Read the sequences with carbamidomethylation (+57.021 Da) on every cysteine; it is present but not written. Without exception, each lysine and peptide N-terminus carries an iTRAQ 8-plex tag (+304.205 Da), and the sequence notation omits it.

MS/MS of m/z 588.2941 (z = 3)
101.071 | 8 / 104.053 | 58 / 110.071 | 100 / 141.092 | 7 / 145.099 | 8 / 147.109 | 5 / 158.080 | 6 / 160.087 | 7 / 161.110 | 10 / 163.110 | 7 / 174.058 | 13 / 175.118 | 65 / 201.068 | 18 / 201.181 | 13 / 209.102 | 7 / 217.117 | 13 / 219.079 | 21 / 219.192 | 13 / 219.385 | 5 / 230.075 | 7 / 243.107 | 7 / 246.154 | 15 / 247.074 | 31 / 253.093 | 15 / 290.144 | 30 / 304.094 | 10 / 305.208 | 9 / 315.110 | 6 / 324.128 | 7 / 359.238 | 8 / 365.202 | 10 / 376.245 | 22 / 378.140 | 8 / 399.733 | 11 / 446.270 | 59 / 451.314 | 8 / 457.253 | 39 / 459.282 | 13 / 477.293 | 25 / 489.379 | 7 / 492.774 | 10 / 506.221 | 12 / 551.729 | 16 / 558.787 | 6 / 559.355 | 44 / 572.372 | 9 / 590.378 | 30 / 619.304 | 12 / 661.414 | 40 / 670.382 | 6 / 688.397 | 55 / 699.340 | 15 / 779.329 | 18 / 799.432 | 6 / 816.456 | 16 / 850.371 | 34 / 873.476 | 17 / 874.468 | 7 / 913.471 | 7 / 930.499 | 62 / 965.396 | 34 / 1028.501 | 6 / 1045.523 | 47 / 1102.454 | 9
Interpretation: ATLAHDACLSEDR
Confidence in the match: 0.99
Elemental formula: C65[13C]7H119N22[15N]O26S; Calculated monoisotopic mass: 1761.8623 Da; Measured neutral mass: 1761.860 Da; Order not fixed by the main ion series: S10-E11
What each peak is:
101.071 | 8 ? / 104.053 | 58 ? / 110.071 | 100 immonium H / 141.092 | 7 ? / 145.099 | 8 ? / 147.109 | 5 ? / 158.080 | 6 ? / 160.087 | 7 ? / 161.110 | 10 ? / 163.110 | 7 ? / 174.058 | 13 ? / 175.118 | 65 y1 / 201.068 | 18 ? / 201.181 | 13 ? / 209.102 | 7 AH internal / 217.117 | 13 ? / 219.079 | 21 ? / 219.192 | 13 ? / 219.385 | 5 ? / 230.075 | 7 ? / 243.107 | 7 ? / 246.154 | 15 ? / 247.074 | 31 ? / 253.093 | 15 HD internal / 290.144 | 30 y2 / 304.094 | 10 ? / 305.208 | 9 ? / 315.110 | 6 ? / 324.128 | 7 AHD internal / 359.238 | 8 ? / 365.202 | 10 ? / 376.245 | 22 b1 / 378.140 | 8 ? / 399.733 | 11 ? / 446.270 | 59 ? / 451.314 | 8 ? / 457.253 | 39 b6^2+ / 459.282 | 13 b2-18 / 477.293 | 25 b2 / 489.379 | 7 ? / 492.774 | 10 b7^2+ / 506.221 | 12 y4 / 551.729 | 16 y9^2+ / 558.787 | 6 ? / 559.355 | 44 ? / 572.372 | 9 b3-18 / 590.378 | 30 b3 / 619.304 | 12 y5 / 661.414 | 40 b4 / 670.382 | 6 ? / 688.397 | 55 ? / 699.340 | 15 ? / 779.329 | 18 y6 / 799.432 | 6 ? / 816.456 | 16 ? / 850.371 | 34 y7 / 873.476 | 17 ? / 874.468 | 7 ? / 913.471 | 7 ? / 930.499 | 62 ? / 965.396 | 34 y8 / 1028.501 | 6 ? / 1045.523 | 47 ? / 1102.454 | 9 y9

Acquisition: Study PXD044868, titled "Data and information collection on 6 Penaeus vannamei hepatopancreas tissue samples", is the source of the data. Sampled organism(s): Penaeus vannamei. Sample details: material: hepatopancreas; treatment: white spot syndrome virus infection; time: 12 h post infection. Enzymatic digestion was performed using trypsin. Mass spectrometer used: Q Exactive HF.